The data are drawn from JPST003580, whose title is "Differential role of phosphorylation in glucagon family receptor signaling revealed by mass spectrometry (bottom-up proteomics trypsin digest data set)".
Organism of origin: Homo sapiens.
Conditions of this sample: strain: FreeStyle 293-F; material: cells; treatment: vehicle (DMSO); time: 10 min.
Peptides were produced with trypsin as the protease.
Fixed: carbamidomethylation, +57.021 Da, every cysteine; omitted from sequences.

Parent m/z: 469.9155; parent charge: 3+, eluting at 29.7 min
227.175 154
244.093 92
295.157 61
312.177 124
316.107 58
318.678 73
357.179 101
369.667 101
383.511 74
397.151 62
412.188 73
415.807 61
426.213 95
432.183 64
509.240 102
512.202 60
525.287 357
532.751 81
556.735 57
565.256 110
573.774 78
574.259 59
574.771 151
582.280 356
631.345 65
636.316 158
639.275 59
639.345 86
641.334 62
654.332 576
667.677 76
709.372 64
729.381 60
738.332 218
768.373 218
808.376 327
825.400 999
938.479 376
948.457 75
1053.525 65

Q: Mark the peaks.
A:
227.18: b2
244.09: EN internal
312.18: y2
357.18: LEN internal
525.29: y4
582.28: y10-H2O^2+
636.32: y5-H2O
654.33: y5
768.37: y6
808.38: y7-NH3
825.40: y7
938.48: y8

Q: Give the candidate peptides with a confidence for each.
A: LLENLGNENVHR (high)

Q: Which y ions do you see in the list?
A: y2, y4, y5, y6, y7 and y8.

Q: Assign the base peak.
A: The ion y7 gives the peak at m/z 825.400; it corresponds to the last 7 residues (GNENVHR), charge 1+.